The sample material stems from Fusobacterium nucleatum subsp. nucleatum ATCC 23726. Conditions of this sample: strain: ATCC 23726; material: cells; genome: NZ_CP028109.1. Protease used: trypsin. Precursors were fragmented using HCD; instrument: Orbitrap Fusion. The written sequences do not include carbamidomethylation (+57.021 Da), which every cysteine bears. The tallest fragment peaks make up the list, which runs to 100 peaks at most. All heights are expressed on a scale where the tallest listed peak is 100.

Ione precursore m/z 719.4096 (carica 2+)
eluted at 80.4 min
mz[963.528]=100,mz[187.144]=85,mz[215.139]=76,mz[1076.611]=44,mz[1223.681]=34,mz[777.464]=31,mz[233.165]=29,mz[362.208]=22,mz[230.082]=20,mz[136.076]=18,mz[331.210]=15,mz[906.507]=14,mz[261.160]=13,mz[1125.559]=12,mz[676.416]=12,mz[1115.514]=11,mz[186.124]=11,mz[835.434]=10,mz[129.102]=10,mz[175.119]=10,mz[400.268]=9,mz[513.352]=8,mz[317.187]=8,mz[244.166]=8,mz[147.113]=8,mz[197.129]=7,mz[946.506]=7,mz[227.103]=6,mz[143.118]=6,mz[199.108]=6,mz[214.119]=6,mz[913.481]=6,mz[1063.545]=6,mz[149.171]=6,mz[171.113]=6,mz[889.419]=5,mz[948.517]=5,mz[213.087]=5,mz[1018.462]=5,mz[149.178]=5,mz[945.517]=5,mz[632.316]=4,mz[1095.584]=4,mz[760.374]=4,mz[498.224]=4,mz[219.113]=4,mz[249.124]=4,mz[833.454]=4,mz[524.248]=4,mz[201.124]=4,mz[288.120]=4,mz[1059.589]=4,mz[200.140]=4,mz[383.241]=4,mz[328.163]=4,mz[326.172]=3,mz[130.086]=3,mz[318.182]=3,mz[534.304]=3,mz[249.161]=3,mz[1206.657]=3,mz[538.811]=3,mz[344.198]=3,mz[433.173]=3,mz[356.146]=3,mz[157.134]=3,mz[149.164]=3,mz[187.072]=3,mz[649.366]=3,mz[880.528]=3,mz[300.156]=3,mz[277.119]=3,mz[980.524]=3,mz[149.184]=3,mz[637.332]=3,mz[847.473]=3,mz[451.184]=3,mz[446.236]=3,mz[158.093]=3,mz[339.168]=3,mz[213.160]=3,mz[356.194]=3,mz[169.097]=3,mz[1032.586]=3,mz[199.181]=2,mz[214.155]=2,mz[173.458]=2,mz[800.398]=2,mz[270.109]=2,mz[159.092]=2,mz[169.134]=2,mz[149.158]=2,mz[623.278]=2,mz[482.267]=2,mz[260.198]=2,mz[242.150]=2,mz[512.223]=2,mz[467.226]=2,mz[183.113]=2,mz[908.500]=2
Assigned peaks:
129.10,y1-H2O+
130.09,y1-NH3+
136.08,immonium Y
143.12,int LG-CO
147.11,y1+
171.11,int LG
187.07,int GE
187.14,a2+
197.13,b2-H2O+
215.14,b2+
233.17,int LF-CO
244.17,y2+
261.16,int LF
270.11,int GET-H2O
288.12,int GET
300.16,int LGE
318.18,int FLG
344.20,b3-H2O+
362.21,b3+
383.24,y3-NH3+
400.27,y3+
451.18,int GETY
482.27,y8++
513.35,y4+
534.30,int TYIR
538.81,y9++
676.42,y5+
777.46,y6+
906.51,y7+
945.52,y8-H2O+
946.51,y8-NH3+
963.53,y8+
1059.59,y9-NH3+
1076.61,y9+
1206.66,y10-NH3+
1223.68,y10+
Sequence: TLFLGETYIRPK, 0.99
Modified residues: none | Chemical formula: C68H108N16O18 | Monoisotopic mass: 1436.8028 Da | Precursor error: +1.3 ppm | Bond coverage: 10 of 11 | Protein match: Rqc2 homolog RqcH (rqcH, D5RAU6) | Residues: 152-163 | Taxon: Fusobacterium nucleatum | Precursor neutral mass: 1436.805 Da
Looks chimeric with: QLNQKLEALPEEQWDGVR/3 at m/z 718.37, with y1+ 175.12, b2+ 242.15, y3+ 331.21, b3+ 356.19, y4+ 446.24, y5+ 632.32, y6+ 760.37, y7+ 889.42, y8+ 1018.46, y9+ 1115.51